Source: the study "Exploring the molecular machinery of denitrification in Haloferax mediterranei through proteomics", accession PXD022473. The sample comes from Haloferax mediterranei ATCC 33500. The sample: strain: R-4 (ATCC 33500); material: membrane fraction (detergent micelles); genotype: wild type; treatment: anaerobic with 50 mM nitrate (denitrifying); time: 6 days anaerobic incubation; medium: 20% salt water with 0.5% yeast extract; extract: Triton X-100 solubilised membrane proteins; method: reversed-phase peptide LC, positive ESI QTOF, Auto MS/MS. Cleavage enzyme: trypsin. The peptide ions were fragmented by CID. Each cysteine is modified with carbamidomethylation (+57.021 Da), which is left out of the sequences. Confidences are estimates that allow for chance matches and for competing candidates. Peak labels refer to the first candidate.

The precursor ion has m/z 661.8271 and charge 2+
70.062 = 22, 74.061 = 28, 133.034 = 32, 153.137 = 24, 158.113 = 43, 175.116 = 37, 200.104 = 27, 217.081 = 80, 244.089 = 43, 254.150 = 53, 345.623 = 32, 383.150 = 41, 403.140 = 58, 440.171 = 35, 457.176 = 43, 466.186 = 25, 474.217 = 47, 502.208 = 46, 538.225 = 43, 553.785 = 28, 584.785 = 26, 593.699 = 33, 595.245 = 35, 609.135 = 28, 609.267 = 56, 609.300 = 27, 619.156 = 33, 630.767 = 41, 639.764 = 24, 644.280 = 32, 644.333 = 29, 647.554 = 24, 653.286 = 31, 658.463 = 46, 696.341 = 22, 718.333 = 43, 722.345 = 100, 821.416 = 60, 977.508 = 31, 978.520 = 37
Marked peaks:
y1 175.116
y4 538.225
y5 609.267
y6 722.345
y7 821.416
y9 977.508
y10++ 553.785
b2 217.081
b4 403.140
b5 502.208
b7-H2O 696.341
a1 74.061
a5 474.217
y9 isotope 978.520
Leading candidate: TDEGVVLATDM(+15.99)R
How sure: high, 90%
Also possible: none
Mods: oxidation on M11; Formula: C53H91N15O22S; Share of listed intensity explained: 44%; Cleavages seen: 8 of 11; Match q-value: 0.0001; From protein: Proteasome subunit beta (psmB, I3R519); Residues: 57-68; Measured neutral mass: 1321.640 Da; Residues the ladder does not order: T1-D2, T9-M11